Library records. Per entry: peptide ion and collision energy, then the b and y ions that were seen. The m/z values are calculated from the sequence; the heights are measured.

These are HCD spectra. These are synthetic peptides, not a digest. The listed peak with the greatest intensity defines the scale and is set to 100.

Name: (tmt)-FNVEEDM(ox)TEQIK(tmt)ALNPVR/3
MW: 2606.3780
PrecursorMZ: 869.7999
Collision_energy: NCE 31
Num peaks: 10
175.119 100 y1
371.240 33 y3
377.239 33 b1
634.406 67 y9^2
698.927 67 y10^2
719.393 33 b4
822.969 67 y12^2
963.462 100 b6
1119.080 33 b15^2
1217.140 33 b17^2

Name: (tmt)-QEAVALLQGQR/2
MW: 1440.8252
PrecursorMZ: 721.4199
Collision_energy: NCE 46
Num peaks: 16
175.119 61 y1
303.178 8 y2
358.229 52 b1
360.199 12 y3
487.271 81 b2
558.308 100 b3
601.342 8 y5
657.377 82 b4
714.426 3 y6
728.414 84 b5
785.463 7 y7
841.498 19 b6
884.531 4 y8
954.582 2 b7
955.568 9 y9
1084.611 6 y10

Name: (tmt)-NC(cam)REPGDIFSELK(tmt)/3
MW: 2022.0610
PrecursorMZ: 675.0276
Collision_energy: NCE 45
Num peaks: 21
330.676 19 b3^2
344.213 22 b1
376.276 96 y1
395.197 6 b4^2
443.724 3 b5^2
472.234 4 b6^2
489.360 42 y2
504.244 18 b2
529.748 100 b7^2
586.290 8 b8^2
618.402 11 y3
659.824 9 b9^2
660.345 10 b3
703.340 4 b10^2
705.434 30 y4
767.862 3 b11^2
852.503 16 y5
943.462 4 b6
965.587 6 y6
1058.489 32 b7
1137.635 4 y8

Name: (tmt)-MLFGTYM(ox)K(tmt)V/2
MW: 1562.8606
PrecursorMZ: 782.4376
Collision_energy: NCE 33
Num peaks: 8
361.211 100 b1
474.295 80 b2
621.363 60 b3
678.385 20 b4
723.898 20 b8^2
779.432 40 b5
943.512 40 y6
1090.580 20 y7

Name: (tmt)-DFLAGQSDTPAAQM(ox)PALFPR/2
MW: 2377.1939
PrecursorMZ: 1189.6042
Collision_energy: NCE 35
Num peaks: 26
175.119 8 y1
272.172 27 y2
345.197 82 b1
419.240 15 y3
492.266 93 b2
532.324 9 y4
603.361 4 y5
605.350 100 b3
676.387 75 b4
700.414 44 y6
733.408 32 b5
847.449 2 y7
861.467 39 b6
948.499 15 b7
1063.526 93 b8
1117.582 2 y10
1164.573 43 b9
1214.635 9 y11
1315.683 11 y12
1332.663 14 b11
1403.700 17 b12
1430.710 3 y13
1517.742 4 y14
1531.759 16 b13
1773.859 3 y17
1886.943 2 y18

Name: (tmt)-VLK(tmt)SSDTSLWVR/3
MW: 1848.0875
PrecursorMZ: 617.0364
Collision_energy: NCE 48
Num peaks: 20
175.119 100 y1
274.187 11 y2
329.239 44 b1
400.294 8 b3^2
442.323 18 b2
443.810 3 b4^2
460.267 9 y3
487.326 5 b5^2
544.839 52 b6^2
573.351 11 y4
595.363 14 b7^2
638.879 16 b8^2
660.383 5 y5
695.421 1 b9^2
760.935 2 y11^2
761.430 28 y6
876.457 2 y7
963.489 2 y8
1050.521 5 y9
1088.672 2 b6

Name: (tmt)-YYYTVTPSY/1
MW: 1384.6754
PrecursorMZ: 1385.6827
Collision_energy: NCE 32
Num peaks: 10
269.113 2 y2
366.166 8 y3
393.234 34 b1
467.214 3 y4
556.297 43 b2
719.360 53 b3
820.408 100 b4
919.476 62 b5
1020.524 56 b6
1204.609 3 b8